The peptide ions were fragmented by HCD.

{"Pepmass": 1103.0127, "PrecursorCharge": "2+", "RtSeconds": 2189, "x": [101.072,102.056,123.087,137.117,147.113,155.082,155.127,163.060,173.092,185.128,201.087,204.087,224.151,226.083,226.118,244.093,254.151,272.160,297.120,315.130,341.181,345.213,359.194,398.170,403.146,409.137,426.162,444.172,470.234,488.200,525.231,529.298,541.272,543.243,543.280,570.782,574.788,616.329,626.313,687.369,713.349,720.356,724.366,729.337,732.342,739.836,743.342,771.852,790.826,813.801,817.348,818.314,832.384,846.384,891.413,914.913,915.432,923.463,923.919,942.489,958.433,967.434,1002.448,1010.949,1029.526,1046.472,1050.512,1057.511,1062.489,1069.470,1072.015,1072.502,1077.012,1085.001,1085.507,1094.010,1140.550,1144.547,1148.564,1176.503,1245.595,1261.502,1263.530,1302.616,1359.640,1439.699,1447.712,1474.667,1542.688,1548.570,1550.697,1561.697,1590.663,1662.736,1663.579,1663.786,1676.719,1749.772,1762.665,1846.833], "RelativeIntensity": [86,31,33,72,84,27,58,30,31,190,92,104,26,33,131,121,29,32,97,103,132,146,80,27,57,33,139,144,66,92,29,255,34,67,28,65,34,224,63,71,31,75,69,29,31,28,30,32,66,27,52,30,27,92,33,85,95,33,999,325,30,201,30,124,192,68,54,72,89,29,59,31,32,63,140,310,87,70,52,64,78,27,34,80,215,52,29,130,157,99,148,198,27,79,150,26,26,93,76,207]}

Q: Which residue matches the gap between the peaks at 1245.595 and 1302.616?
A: The two peaks differ by 57.021; this matches glycine (G), residue mass 57.021.

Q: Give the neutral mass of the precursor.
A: Subtract 1.00728 from the m/z and multiply the result by 2: 2204.011 Da.

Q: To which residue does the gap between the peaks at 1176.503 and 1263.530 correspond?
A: The interval measures 87.027 and matches serine (S), residue mass 87.032.

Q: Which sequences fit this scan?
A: LASSPSTSDGGTDSPGTASPSPTK [99%]

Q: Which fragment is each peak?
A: y20^2 = 923.919; y10 = 942.489; precursor-H2O^2 = 1094.010; y5 = 529.298; y6 = 616.329; y15 = 1359.640; y20 = 1846.833; y21^2 = 967.434; y17 = 1561.697; y11 = 1029.526; b2 = 185.128; y3 = 345.213; b4-H2O = 341.181; y16 = 1474.667; y22^2 = 1010.949; y19 = 1749.772; b9 = 846.384; int PSTSD = 488.200; y20-H2O^2 = 914.913; y1 = 147.113; y14 = 1302.616; b4 = 359.194; y18 = 1662.736; y13 = 1245.595; y7 = 687.369; y12 = 1144.547; y23^2 = 1046.472; b13 = 1176.503; b7-H2O = 626.313; b14 = 1263.530; b3 = 272.160; b8-H2O = 713.349; int TA = 173.092; y21-H2O^2 = 958.433; b3-H2O = 254.151; b6 = 543.280; int PG = 155.082; b19 = 1676.719

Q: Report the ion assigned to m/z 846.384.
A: The peak at m/z 846.384 belongs to b9, i.e. the first 9 residues (LASSPSTSD), charge 1+.

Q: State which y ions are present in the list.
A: y1, y3, y5, y6, y7, y10, y11, y12, y13, y14, y15, y16, y17, y18, y19, y20, y21, y22 and y23.

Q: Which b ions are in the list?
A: b2, b3, b4, b6, b9, b13, b14 and b19.